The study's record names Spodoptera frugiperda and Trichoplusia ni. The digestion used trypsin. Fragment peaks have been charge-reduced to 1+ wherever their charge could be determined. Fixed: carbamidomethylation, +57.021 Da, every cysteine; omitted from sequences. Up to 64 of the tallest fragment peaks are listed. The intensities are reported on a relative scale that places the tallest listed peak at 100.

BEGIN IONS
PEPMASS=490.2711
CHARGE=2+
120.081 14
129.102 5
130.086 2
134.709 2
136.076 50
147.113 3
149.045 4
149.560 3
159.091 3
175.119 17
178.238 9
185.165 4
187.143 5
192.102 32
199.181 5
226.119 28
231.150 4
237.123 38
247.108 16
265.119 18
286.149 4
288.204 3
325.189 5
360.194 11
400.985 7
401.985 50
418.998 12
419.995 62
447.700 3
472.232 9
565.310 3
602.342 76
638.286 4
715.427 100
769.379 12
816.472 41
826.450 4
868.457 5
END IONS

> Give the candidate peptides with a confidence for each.
1. YTIIWQR	98%

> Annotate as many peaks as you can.
- 136.076: Y immonium
- 159.091: W immonium
- 175.119: y1
- 237.123: a2
- 247.108: b2-H2O
- 265.119: b2
- 286.149: y2-NH3
- 360.194: b3-H2O
- 472.232: y3-NH3
- 602.342: y4
- 715.427: y5
- 816.472: y6

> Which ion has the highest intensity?
m/z 715.427 is due to y5, that is, the last 5 residues (IIWQR), charge 1+.

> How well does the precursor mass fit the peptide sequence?
Theory gives m/z 490.2716; the error is then -1.1 ppm.

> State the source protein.
DNA polymerase epsilon subunit (LOC113495663, A0A7E5VPQ6, Trichoplusia ni), residues 132 to 138.

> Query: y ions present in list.
y1, y4, y5 and y6.